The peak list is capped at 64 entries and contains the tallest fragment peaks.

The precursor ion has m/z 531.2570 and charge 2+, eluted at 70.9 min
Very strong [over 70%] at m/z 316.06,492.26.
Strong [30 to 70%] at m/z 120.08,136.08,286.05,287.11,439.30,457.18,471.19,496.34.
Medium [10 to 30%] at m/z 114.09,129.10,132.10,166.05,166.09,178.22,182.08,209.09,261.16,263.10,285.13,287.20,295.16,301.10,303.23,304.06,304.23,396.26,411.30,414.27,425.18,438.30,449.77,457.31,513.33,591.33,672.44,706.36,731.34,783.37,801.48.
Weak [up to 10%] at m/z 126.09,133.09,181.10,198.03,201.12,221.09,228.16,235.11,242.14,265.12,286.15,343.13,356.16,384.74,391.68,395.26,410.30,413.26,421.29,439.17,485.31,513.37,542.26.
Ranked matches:
- [Gln->pyro-Glu]-QPFDVGPRY	99%
PTMs: cyclisation to pyroglutamate on the N-terminus | Molecular formula: C50H68N12O14 | Precursor mass error: +1.6 ppm | Explained intensity: 27% | Backbone bonds with an ion: 5 of 8 | From protein: Mitogen-activated protein kinase 3 (MAPK3, P27361) | Position in protein: 34-42 | Stretches of unproven order: Q1-P2, G6-R8
Peak annotations: [(120.08, "imm. F"), (136.08, "imm. Y"), (181.10, "a2"), (182.08, "y1"), (209.09, "b2"), (356.16, "b3"), (471.19, "b4"), (492.26, "y4"), (591.33, "y5"), (706.36, "y6")]

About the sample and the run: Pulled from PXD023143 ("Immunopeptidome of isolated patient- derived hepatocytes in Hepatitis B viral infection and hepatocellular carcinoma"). Taxon: Homo sapiens. Sample conditions: extract: HLA-I bound peptides (immunoprecipitation). Digestion protocol: none (no protease). Instrument = Orbitrap Fusion Lumos; fragmentation = HCD.